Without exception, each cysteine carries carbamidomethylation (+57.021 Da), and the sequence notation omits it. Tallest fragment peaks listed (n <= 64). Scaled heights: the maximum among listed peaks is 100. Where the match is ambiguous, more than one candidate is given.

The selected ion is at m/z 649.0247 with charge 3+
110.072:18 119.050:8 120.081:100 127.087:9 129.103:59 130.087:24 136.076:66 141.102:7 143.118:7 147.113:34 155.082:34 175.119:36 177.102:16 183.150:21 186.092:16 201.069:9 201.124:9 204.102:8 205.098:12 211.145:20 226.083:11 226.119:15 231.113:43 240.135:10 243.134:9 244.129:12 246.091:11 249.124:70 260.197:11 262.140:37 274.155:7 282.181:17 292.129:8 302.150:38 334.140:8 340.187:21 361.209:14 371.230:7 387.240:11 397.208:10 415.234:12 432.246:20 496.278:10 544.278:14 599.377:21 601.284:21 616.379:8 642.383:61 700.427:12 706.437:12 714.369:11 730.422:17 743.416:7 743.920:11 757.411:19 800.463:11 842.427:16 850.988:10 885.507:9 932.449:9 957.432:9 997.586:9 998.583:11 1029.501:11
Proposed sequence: MNTLANRFPAVNSLIQR - probable
Stretches of unproven order: M1-N2, T3-L4, A5-F8, P9-V11, S13-Q16
Peak assignments:
120.08 Imm-F
175.12 y1+
246.09 b2+
616.38 y5+
730.42 y6+
743.42 y13++
743.92 y13++ 13C
997.59 y9+
998.58 y9+ 13C
Probable second peptide in the scan: EFPGFLENQKDPLAVDK (3+), giving y1+ 147.11, y2+ 262.14, y3+ 361.21, y4+ 432.25, y6+ 642.38, y7+ 757.41, y8+ 885.51

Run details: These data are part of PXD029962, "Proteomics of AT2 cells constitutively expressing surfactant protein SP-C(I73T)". In terms of species, the sample is from Mus musculus. Recorded for this sample: strain: C57BL/6J; material: isolated lung alveolar type 2 cells; genotype: Sftpc I73T knock-in with Emc3 deletion in AT2 cells (I73T/CreERT;Emc3 flox/flox). The proteins had been digested by trypsin. MS instrument: Q Exactive HF | fragmentation: HCD.